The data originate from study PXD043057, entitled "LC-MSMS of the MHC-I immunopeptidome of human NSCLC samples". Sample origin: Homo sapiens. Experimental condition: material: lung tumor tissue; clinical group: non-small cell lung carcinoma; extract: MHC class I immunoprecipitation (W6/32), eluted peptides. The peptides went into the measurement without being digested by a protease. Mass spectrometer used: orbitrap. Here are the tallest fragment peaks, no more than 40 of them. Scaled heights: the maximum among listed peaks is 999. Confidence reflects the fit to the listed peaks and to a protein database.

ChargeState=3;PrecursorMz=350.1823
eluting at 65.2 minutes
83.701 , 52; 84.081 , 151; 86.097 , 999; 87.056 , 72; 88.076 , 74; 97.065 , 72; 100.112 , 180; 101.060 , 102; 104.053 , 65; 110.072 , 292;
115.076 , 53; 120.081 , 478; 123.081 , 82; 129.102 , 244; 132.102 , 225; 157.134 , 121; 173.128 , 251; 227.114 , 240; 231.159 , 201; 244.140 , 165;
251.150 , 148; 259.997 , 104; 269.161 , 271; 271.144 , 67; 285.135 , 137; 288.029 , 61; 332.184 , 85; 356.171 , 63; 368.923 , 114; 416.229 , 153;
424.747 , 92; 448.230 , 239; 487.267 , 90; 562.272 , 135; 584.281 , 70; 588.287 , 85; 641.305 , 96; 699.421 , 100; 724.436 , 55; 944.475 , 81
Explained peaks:
86.097	imm L/I
87.056	imm N
110.072	imm H
120.081	imm F
132.102	y1
227.114	b2-NH3
244.140	b2
251.150	y2-H2O
269.161	y2
285.135	FH internal
356.171	AFH internal
416.229	y3
448.230	b4
487.267	y4
562.272	b5
584.281	y5-NH3
641.305	y6-NH3
944.475	y8-NH3
Best hit: SRFGNAFHL
Assignment confidence: 0.99
Modifications: none; Calculated monoisotopic mass: 1047.5250 Da; Mass error: +0.1 ppm; Bond coverage: 6 of 8; From protein: Pre-mRNA-processing-splicing factor 8 (PRPF8, Q6P2Q9); Species: Homo sapiens; Measured neutral mass: 1047.525 Da; Order not shown by the fragments: S1-R2, F3-G4